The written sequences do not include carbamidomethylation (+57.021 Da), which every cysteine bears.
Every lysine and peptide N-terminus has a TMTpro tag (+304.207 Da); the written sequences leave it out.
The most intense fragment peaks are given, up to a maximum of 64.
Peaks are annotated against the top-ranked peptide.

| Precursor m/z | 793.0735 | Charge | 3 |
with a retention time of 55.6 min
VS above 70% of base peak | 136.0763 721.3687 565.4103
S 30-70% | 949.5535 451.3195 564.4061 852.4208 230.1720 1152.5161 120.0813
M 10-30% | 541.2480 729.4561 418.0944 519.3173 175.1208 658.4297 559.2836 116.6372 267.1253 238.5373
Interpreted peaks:
y1 +R	175.12
y6	658.43
y7 +A	729.46
y9 +GY	949.55
b2 +VD	519.32
b4 +SD	721.37
b5 +M	852.42
b8 +NDA	1152.52
imm. Y	136.08
Likeliest peptide: VDSDMNDAYLGYASAVILR 0.90
Molecular formula: C98[13C]7H166N24[15N]2O34S
Monoisotopic mass: 2376.1956 Da
Stretches of unproven order: V1-D2, S3-D4, N6-A8, Y9-L10, G11-Y12, S14-L18

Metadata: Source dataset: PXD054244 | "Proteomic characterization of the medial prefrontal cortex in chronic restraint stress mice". The sample material stems from Mus musculus. Conditions of this sample: material: medial prefrontal cortex. Digestion: trypsin. The mass spectrometer was Orbitrap Fusion Lumos.